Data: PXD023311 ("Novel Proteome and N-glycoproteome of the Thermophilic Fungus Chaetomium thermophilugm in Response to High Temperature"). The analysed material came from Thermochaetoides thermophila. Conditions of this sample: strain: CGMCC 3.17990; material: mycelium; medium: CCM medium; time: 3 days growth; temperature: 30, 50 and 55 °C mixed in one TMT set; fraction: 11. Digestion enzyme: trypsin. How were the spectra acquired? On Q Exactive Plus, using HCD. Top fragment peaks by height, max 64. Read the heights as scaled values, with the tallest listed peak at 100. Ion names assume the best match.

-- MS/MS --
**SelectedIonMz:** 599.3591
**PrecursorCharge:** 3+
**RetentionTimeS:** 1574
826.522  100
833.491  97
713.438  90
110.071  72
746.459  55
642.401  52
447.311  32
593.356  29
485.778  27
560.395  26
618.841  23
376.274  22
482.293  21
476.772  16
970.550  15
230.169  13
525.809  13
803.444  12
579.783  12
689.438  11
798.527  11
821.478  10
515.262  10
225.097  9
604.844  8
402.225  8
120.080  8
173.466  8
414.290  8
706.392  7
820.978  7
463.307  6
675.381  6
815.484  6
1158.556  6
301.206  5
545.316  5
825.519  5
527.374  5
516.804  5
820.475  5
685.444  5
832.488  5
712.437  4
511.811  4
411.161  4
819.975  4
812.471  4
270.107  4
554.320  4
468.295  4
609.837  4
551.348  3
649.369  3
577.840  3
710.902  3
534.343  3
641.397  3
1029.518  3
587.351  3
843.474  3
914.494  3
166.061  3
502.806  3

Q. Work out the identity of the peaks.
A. imm H = 110.07, int(HS) = 225.10, tag ion = 230.17, b1 = 301.21, y1 = 376.27, int(HSGE) = 411.16, b2 = 414.29, y2 = 447.31, y7-H2O++ = 476.77, b7++ = 482.29, y7++ = 485.78, b8-H2O++ = 516.80, b8++ = 525.81, b3 = 527.37, b9-H2O++ = 545.32, b9++ = 554.32, y3 = 560.40, y9++ = 577.84, prec-H2O+++ = 593.36, b10-H2O++ = 609.84, b10++ = 618.84, b4 = 642.40, b11++ = 675.38, a5 = 685.44, y4 = 689.44, b12++ = 710.90, b5 = 713.44, y5 = 746.46, a6 = 798.53, y6-H2O = 815.48, b6 = 826.52, y6 = 833.49, y7 = 970.55

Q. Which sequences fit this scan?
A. [TMT6plex]-AILDAIHSGELAK[TMT6plex], probability 99%

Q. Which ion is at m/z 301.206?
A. mz=301.206; ion=b1; description=the first residue (A), charge 1+

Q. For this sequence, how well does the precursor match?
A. The m/z calculates to 599.3609, so the error is -3.0 ppm.

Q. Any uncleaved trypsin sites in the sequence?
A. None present.